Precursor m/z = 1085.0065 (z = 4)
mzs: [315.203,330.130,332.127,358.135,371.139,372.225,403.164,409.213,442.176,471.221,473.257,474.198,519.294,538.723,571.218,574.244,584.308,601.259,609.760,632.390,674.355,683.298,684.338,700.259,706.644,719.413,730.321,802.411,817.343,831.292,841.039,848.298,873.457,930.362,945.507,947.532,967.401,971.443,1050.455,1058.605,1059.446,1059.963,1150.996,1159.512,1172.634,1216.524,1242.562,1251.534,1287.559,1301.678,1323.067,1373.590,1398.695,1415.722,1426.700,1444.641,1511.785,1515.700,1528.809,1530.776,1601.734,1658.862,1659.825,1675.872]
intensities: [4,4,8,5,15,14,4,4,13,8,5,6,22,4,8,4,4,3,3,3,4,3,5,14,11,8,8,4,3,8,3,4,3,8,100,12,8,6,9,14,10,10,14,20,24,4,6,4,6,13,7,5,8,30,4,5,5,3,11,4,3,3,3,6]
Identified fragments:
mz,ion
315.203,y3
372.225,y4
519.294,y5
719.413,y7
945.507,y9
473.257,y9++
1172.634,y11
1301.678,y12
1415.722,y13
1528.809,y14
1675.872,y15
967.401,b17++
1159.512,b21++
1398.695,y13-NH3
1511.785,y14-NH3
1658.862,y15-NH3
371.139,b3-NH3
442.176,b4-NH3
571.218,b5-NH3
700.259,b6-NH3
1050.455,b19-H2O++
1150.996,b21-NH3++
1251.534,b23-H2O++
1287.559,b24-NH3++
1323.067,b25-NH3++
330.130,internal AEE
332.127,internal MAE
358.135,internal NEN
403.164,internal AAEM
471.221,internal LNEN
Plausible peptides:
- QQMAEEMVEAAGEDERELAAEMAAAFLNENLPESIFGAPK	highly likely
Mass error: -0.1 ppm
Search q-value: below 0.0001
Protein: Splicing factor 3B subunit 3 (Sf3b3, Q921M3)
Residues: 817-856
Taxon: Mus musculus
Neutral mass: 4335.997 Da

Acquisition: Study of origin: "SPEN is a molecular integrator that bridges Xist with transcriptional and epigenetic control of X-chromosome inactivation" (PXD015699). Taxonomy: Mus musculus. Sample details: material: nuclear extract; extract: GFP-trap immunoprecipitate. Peptides were produced with trypsin as the protease. The spectra come from Q Exactive HF-X, and fragmentation was by HCD.